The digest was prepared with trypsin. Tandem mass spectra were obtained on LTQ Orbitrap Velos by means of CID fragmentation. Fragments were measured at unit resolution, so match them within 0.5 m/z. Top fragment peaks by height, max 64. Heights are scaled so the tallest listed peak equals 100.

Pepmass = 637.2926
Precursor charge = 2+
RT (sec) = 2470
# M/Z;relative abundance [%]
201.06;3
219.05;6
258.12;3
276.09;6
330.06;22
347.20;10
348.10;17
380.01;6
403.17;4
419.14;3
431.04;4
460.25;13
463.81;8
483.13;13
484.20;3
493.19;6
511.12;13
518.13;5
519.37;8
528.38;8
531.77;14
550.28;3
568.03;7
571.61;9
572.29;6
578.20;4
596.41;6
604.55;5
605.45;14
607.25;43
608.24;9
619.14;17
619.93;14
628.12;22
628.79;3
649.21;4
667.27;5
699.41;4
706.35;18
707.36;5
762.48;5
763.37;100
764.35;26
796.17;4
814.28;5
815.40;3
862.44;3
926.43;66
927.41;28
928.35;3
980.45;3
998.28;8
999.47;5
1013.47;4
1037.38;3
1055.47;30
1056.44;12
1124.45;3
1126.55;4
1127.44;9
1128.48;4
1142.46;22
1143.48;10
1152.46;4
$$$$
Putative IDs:
1. MSEYGVM[+15.9949]LAEK (99%)
PTMs: oxidation on M7 | Mass error: -1.9 ppm | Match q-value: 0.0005 | Measured neutral mass: 1272.571 Da | Order not shown by the fragments: none
Peak identities: 201.06 b2-H2O | 219.05 b2 | 258.12 y2-H2O | 276.09 y2 | 330.06 b3-H2O | 347.20 y3 | 348.10 b3 | 460.25 y4 | 463.81 y8++ | 483.13 a4 | 493.19 b4-H2O | 511.12 b4 | 528.38 y9++ | 550.28 b5-H2O | 568.03 b5 | 571.61 y10++ | 607.25 y5 | 608.24 y5 iso1 | 628.12 precursor-H2O++ | 649.21 b6-H2O | 667.27 b6 | 706.35 y6 | 707.36 y6 iso1 | 763.37 y7 | 764.35 y7 iso1 | 796.17 b7-H2O | 814.28 b7 | 815.40 b7 iso1 | 926.43 y8 | 927.41 b8 | 928.35 b8 iso1 | 980.45 b9-H2O | 998.28 b9 | 999.47 b9 iso1 | 1037.38 y9-H2O | 1055.47 y9 | 1056.44 y9 iso1 | 1124.45 y10-H2O | 1127.44 b10 | 1128.48 b10 iso1 | 1142.46 y10 | 1143.48 y10 iso1